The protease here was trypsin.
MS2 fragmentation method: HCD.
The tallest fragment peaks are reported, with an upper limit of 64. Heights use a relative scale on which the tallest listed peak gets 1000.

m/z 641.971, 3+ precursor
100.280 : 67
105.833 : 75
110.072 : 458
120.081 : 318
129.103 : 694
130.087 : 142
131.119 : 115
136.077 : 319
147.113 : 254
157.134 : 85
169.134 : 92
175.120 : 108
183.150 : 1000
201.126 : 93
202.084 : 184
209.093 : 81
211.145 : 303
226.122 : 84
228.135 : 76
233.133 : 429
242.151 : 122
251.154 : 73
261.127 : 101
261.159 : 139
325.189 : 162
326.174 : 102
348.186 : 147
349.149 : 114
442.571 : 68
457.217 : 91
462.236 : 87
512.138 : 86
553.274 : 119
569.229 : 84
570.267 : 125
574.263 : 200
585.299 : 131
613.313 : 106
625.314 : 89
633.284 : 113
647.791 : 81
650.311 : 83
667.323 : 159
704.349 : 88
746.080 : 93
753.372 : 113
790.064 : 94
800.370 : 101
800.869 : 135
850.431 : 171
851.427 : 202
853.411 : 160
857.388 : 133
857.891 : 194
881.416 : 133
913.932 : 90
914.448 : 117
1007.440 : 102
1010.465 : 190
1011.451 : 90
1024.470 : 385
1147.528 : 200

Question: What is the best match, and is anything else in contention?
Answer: PLNSFAFHEQYQNSNK
Estimated confidence: 99%
Other possibilities: none close

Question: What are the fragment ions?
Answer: 110.072: immonium H; 120.081: immonium F; 129.103: y(1)-H2O; 130.087: y(1)-NH3; 136.077: immonium Y; 147.113: y(1); 183.150: a(2); 202.084: internal NS; 211.145: b(2); 228.135: internal LN; 261.159: y(2); 325.189: b(3); 348.186: y(3); 462.236: y(4); 574.263: y(9)++; 613.313: b(6)-NH3; 647.791: y(10)++; 753.372: y(6); 800.370: y(13)++; 800.869: y(13)++ isotope; 857.388: y(14)++; 857.891: y(14)++ isotope; 881.416: y(7); 913.932: y(15)++; 914.448: b(8); 1010.465: y(8); 1147.528: y(9)

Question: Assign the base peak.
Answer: m/z 183.150 is labelled a(2), which refers to the first 2 residues (PL), charge 1+, minus CO.